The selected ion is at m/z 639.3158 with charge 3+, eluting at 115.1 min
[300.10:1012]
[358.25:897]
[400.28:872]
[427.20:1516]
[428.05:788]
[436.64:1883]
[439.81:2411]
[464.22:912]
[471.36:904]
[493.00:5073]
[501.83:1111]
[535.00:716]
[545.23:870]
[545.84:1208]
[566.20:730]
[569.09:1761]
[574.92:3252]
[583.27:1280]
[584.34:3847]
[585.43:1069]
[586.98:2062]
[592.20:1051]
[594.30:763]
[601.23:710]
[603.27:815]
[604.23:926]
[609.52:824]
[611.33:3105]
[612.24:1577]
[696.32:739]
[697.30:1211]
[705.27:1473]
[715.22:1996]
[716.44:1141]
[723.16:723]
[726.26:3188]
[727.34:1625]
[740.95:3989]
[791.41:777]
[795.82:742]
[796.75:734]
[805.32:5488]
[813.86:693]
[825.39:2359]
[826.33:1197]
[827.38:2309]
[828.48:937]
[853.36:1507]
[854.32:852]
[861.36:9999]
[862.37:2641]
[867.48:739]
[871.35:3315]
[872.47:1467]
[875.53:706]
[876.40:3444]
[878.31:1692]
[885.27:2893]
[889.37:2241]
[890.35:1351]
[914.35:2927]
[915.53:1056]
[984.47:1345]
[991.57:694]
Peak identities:
y4: 464.22
y5: 611.33
y6: 726.26
y7: 827.38
y8: 914.35
y11++: 601.23
y13++: 723.16
b4: 400.28
b6: 584.34
b9: 889.37
b10++: 501.83
b11++: 545.23
y5-NH3: 594.30
y15-H2O++: 813.86
b6-H2O: 566.20
b7-H2O: 697.30
b10-H2O: 984.47
b10-H2O++: 493.00
b16-H2O++: 825.39
b6 13C: 585.43
y5 13C: 612.24
y6 13C: 727.34
y7 13C: 828.48
b9 13C: 890.35
y8 13C: 915.53
What it could be:
#1 TGIQALMSSLSTDFKSTE, probability 0.99
Elemental formula: C81H134N20O31S; Monoisotopic mass: 1914.9245 Da; Error: +0.6 ppm; Intensity explained: 37%; Bonds covered: 10 of 17; Source protein: Probable proteasome subunit alpha type-1 (SPBC646.16, O94517); Position in protein: 196-213; Taxon: Schizosaccharomyces pombe

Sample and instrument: The analysed material came from Schizosaccharomyces pombe OY26. enzyme=Glu-C. The spectra come from LTQ Orbitrap Elite, and fragmentation was by CID. Fragments were measured at unit resolution, so match them within 0.5 m/z.